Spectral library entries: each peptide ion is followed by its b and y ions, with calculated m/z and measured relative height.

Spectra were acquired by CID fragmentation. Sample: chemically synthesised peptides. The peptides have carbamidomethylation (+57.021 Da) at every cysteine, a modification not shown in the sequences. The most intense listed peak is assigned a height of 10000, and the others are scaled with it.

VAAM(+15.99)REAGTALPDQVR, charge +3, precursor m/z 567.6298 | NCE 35
(171.113, 46) b2;
(175.119, 17) y1;
(242.150, 41) b3;
(259.140, 25) y4²⁺;
(274.187, 40) y2;
(307.666, 2583) y5²⁺;
(337.668, 69) b6²⁺;
(364.208, 875) y6²⁺;
(373.187, 306) b7²⁺;
(389.185, 64) b4;
(399.727, 70) y7²⁺;
(401.697, 71) b8²⁺;
(402.246, 211) y3;
(450.251, 173) y8²⁺;
(452.221, 515) b9²⁺;
(478.762, 1888) y9²⁺;
(487.740, 2362) b10²⁺;
(514.280, 138) y10²⁺;
(517.273, 367) y4;
(544.282, 9033) b11²⁺;
(614.326, 10000) y5;
(650.322, 117) b13²⁺;
(656.852, 104) y12²⁺;
(674.329, 84) b6;
(727.410, 1322) y6;
(730.370, 94) y13²⁺;
(745.366, 184) b7;
(763.885, 127) b15²⁺;
(765.888, 726) y14²⁺;
(798.447, 419) y7;
(801.407, 156) y15²⁺;
(802.388, 190) b8;
(899.495, 55) y8;
(903.435, 117) b9;
(956.516, 124) y9;
(974.472, 748) b10;
(1027.553, 5) y10;
(1087.556, 579) b11;
(1184.609, 8) b12

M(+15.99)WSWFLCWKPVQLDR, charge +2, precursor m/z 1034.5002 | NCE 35
(334.122, 273) b2;
(403.230, 479) y3;
(421.154, 592) b3;
(428.256, 53) y7²⁺;
(521.296, 55) y8²⁺;
(531.289, 844) y4;
(601.311, 37) y9²⁺;
(607.233, 370) b4;
(630.357, 448) y5;
(671.299, 276) b9²⁺;
(719.825, 272) b10²⁺;
(727.410, 10000) y6;
(731.387, 209) y11²⁺;
(754.302, 183) b5;
(769.360, 76) b11²⁺;
(824.427, 726) y12²⁺;
(833.389, 198) b12²⁺;
(855.505, 2842) y7;
(867.943, 933) y13²⁺;
(889.931, 552) b13²⁺;
(947.444, 369) b14²⁺;
(1027.417, 384) b7;
(1041.584, 952) y8;
(1201.615, 2438) y9;
(1213.496, 555) b8;
(1314.699, 1156) y10;
(1341.591, 447) b9;
(1438.644, 89) b10;
(1461.767, 1393) y11;
(1537.712, 66) b11;
(1647.846, 300) y12;
(1665.771, 171) b12;
(1734.878, 271) y13;
(1893.881, 517) b14

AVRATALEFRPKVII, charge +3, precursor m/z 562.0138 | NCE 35
(171.113, 18) b2;
(245.186, 861) y2;
(250.153, 14) b5²⁺;
(285.672, 67) b6²⁺;
(327.214, 135) b3;
(342.214, 162) b7²⁺;
(344.254, 62) y3;
(363.255, 14) y6²⁺;
(398.251, 179) b4;
(406.735, 178) b8²⁺;
(436.789, 2275) y7²⁺;
(472.349, 42) y4;
(499.299, 243) b5;
(501.311, 103) y8²⁺;
(557.853, 3) y9²⁺;
(569.402, 107) y5;
(570.336, 1184) b6;
(593.371, 51) y10²⁺;
(606.846, 81) b11²⁺;
(643.895, 48) y11²⁺;
(670.893, 6440) b12²⁺;
(679.414, 294) y12²⁺;
(683.420, 1102) b7;
(720.428, 10000) b13²⁺;
(725.503, 216) y6;
(757.464, 111) y13²⁺;
(776.970, 4988) b14²⁺;
(806.998, 17) y14²⁺;
(812.462, 2905) b8;
(872.572, 300) y7;
(959.531, 130) b9;
(1001.614, 74) y8;
(1114.698, 26) y9;
(1115.632, 20) b10;
(1185.735, 5) y10

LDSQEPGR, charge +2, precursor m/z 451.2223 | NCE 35
(175.119, 692) y1;
(229.118, 1638) b2;
(232.140, 97) y2;
(293.651, 106) y5²⁺;
(316.150, 425) b3;
(329.193, 10000) y3;
(337.167, 1503) y6²⁺;
(394.680, 390) y7²⁺;
(444.209, 544) b4;
(458.236, 1277) y4;
(573.251, 1482) b5;
(586.294, 613) y5;
(670.304, 48) b6;
(673.326, 3650) y6;
(727.326, 243) b7;
(788.353, 1442) y7

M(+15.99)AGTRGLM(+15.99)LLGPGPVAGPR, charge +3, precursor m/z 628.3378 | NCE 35
(200.619, 26) y4²⁺;
(219.080, 44) b2;
(267.129, 10) b5²⁺;
(272.172, 64) y2;
(276.101, 14) b3;
(295.639, 5) b6²⁺;
(298.679, 357) y6²⁺;
(327.190, 82) y7²⁺;
(329.193, 359) y3;
(352.181, 28) b7²⁺;
(375.716, 5347) y8²⁺;
(377.149, 86) b4;
(400.230, 415) y4;
(404.227, 2428) y9²⁺;
(425.699, 580) b8²⁺;
(460.769, 309) y10²⁺;
(482.241, 4500) b9²⁺;
(499.299, 220) y5;
(517.311, 239) y11²⁺;
(533.250, 93) b5;
(538.783, 7446) b10²⁺;
(567.294, 10000) b11²⁺;
(590.271, 264) b6;
(590.829, 284) y12²⁺;
(596.352, 1532) y6;
(615.820, 1267) b12²⁺;
(644.331, 956) b13²⁺;
(647.371, 64) y13²⁺;
(653.373, 606) y7;
(675.882, 113) y14²⁺;
(703.356, 165) b7;
(742.392, 667) b15²⁺;
(750.426, 6704) y8;
(753.932, 91) y15²⁺;
(777.910, 696) b16²⁺;
(804.456, 235) y16²⁺;
(806.421, 248) b17²⁺;
(807.447, 7412) y9;
(832.967, 385) y17²⁺;
(850.391, 193) b8;
(868.485, 135) y18²⁺;
(920.531, 271) y10;
(963.475, 411) b9;
(1033.615, 100) y11;
(1076.559, 1366) b10;
(1133.581, 2183) b11;
(1180.651, 3) y12;
(1287.655, 69) b13;
(1350.756, 5) y14